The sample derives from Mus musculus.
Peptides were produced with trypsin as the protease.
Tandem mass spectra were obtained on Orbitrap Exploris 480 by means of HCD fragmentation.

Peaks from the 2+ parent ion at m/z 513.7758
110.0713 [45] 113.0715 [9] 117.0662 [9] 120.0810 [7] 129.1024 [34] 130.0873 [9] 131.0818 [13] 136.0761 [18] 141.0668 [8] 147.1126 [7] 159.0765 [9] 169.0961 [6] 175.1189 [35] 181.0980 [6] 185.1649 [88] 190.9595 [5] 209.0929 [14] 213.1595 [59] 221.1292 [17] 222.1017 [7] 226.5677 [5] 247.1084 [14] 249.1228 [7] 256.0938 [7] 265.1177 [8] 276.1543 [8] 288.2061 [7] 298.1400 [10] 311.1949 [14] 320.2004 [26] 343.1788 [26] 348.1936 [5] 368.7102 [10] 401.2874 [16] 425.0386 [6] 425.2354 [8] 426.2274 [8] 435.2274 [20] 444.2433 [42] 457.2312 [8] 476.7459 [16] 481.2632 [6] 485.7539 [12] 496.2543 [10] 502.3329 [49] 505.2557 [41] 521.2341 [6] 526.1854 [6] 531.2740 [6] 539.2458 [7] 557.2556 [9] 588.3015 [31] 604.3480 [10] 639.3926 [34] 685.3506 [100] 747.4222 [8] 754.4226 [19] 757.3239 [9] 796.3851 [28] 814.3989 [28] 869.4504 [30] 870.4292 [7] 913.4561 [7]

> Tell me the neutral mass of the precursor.
Evaluating 2 × (m/z − 1.00728) gives 1025.537 Da.

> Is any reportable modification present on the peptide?
No, none.

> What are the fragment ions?
147.1126: y1 +K; 276.1543: y2 +E; 444.2433: y4 +PA; 531.2740: y5 +S; 588.3015: y6 +G; 685.3506: y7 +P; 343.1788: y7++; 814.3989: y8 +E; 913.4561: y9 +V; 457.2312: y9++; 213.1595: b2 +LV; 129.1024: y1-H2O; 130.0873: y1-NH3; 426.2274: y4-H2O; 796.3851: y8-H2O; 185.1649: a2; 505.2557: prec-NH3++; 169.0961: internal PA; 298.1400: internal PAE; 539.2458: internal PGSPAE

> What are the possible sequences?
1) LVEPGSPAEK (confident)